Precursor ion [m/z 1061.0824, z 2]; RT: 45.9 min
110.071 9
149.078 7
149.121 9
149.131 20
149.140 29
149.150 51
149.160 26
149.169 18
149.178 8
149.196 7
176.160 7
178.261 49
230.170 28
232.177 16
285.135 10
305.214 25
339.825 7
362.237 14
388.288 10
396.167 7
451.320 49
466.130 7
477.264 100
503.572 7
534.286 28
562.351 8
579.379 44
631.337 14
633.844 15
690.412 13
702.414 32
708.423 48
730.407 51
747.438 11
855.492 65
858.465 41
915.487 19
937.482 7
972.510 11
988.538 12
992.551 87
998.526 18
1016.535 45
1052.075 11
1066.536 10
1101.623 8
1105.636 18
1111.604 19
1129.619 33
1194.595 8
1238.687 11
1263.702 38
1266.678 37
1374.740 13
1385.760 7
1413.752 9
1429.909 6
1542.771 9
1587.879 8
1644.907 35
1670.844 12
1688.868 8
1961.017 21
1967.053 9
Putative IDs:
- [TMTpro]-GDGPVQGTIHFEQK[TMTpro]: very strong
Mods: a TMTpro tag on the N-terminus and a TMTpro tag on K14
Formula: C82[13C]14H151N21[15N]4O28
Error: -0.4 ppm
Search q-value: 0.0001
Taxon: Mus musculus
Residues whose order the peaks leave open: none
Identified fragments: {"110.071": "immonium H", "285.135": "int. HF", "305.214": "whole tag", "362.237": "b1", "451.320": "y1", "477.264": "b2", "534.286": "b3", "562.351": "y2-NH3", "579.379": "y2", "631.337": "b4", "633.844": "b10++", "690.412": "y3-H2O", "702.414": "a5", "708.423": "y3", "730.407": "b5", "855.492": "y4", "858.465": "b6", "915.487": "b7", "988.538": "a8", "992.551": "y5", "998.526": "b8-H2O", "1016.535": "b8", "1052.075": "p-H2O++", "1101.623": "a9", "1105.636": "y6", "1111.604": "b9-H2O", "1129.619": "b9", "1238.687": "a10", "1263.702": "y8", "1266.678": "b10", "1374.740": "y9-NH3", "1385.760": "a11", "1413.752": "b11", "1587.879": "y11", "1644.907": "y12", "1670.844": "b13"}

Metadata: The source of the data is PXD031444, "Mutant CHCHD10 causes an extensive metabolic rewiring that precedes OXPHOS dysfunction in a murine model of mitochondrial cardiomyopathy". Taxon: Mus musculus. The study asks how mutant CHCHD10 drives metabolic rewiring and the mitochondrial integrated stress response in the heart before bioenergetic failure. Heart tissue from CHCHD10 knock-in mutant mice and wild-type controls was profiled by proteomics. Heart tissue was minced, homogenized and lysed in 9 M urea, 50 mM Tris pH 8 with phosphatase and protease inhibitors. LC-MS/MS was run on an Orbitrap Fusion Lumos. Recorded for this sample: material: heart. Protein digestion was performed with trypsin. The instrument was Orbitrap Fusion Lumos, and the fragmentation method was HCD.